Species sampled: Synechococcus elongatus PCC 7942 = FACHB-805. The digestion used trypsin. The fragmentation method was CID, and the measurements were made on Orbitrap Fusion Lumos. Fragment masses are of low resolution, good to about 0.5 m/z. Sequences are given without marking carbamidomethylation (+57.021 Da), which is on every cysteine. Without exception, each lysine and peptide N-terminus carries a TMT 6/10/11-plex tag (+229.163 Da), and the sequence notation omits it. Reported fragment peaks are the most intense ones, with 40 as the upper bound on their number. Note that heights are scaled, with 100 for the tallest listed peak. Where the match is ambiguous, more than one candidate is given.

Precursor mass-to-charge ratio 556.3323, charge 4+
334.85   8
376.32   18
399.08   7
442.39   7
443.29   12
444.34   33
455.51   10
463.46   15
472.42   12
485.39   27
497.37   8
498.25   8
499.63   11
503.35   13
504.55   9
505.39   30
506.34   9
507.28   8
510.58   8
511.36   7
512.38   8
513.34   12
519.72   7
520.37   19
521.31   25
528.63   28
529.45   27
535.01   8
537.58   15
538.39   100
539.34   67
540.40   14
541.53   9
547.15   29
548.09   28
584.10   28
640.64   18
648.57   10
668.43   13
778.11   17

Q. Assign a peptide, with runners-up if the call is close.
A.
- LAVLTSEIASVQLYEK: 0.99

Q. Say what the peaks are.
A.
  505.39 y2
  584.10 y8 2+
  485.39 a3
  376.32 y1
  640.64 y9 2+
  778.11 b13 2+
  668.43 y3
  513.34 b3
  455.51 y5 2+
  506.34 y2 M+1
  334.85 y3 2+

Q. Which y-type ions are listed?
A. y1, y2, y3, y5, y8 and y9.

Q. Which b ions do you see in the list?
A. b3 and b13.

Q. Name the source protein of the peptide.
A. UPF0367 protein Synpcc7942_1638 (Synpcc7942_1638, Q31MQ1), residues 56 to 71.

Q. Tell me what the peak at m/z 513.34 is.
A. The signal at m/z 513.34 corresponds to b3, namely the first 3 residues (LAV), charge 1+.